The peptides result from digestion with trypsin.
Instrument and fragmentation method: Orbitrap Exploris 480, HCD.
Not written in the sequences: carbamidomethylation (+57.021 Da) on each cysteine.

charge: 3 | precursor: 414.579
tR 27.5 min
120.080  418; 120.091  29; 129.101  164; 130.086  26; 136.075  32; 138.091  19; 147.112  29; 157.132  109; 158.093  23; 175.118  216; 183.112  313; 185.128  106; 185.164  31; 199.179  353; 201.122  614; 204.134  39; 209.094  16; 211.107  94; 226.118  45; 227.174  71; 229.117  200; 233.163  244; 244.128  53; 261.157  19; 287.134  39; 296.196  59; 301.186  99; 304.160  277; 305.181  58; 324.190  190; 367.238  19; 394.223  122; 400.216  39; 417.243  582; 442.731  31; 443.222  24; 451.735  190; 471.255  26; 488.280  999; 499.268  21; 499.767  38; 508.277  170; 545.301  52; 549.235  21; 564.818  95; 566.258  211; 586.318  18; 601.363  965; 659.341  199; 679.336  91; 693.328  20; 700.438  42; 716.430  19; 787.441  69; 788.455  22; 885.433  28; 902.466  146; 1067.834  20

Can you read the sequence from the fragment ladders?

From precursor m/z 414.579 and charge 3+, the neutral mass comes to 1240.715 Da.

Take water plus a proton (19.018) as the start and read the y series from the C-terminus:
y1 175.118: +156.100 = R
y2 304.160: +129.042 = E
y3 417.243: +113.083 = L/I
y4 545.301: +128.058 = Q
y5 659.341: +114.040 = N
y6 787.441: +128.100 = K
y7 902.466: +115.025 = D
Remaining mass between the last y ion and MH+: 339.26 = a gap of unknown composition

So far the sequence reads [339.26]DKNQLER, with masses in place of the unread parts. L stands for leucine or isoleucine, which have the same mass.

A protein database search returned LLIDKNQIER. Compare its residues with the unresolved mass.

339.26: LLI, 339.252 by calculation
Total: 1240.714 Da calculated, 1240.715 Da from the precursor.

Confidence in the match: near certain
Assignments:
* 158.093 = y1-NH3
* 175.118 = y1
* 199.179 = a2
* 227.174 = b2
* 287.134 = y2-NH3
* 304.160 = y2
* 394.223 = y6 2+
* 400.216 = y3-NH3
* 417.243 = y3
* 442.731 = y7-H2O 2+
* 443.222 = y7-NH3 2+
* 451.735 = y7 2+
* 471.255 = internal-IDKN
* 499.268 = y8-H2O 2+
* 499.767 = y8-NH3 2+
* 508.277 = y8 2+
* 545.301 = y4
* 564.818 = y9 2+
* 659.341 = y5
* 787.441 = y6
* 885.433 = y7-NH3
* 902.466 = y7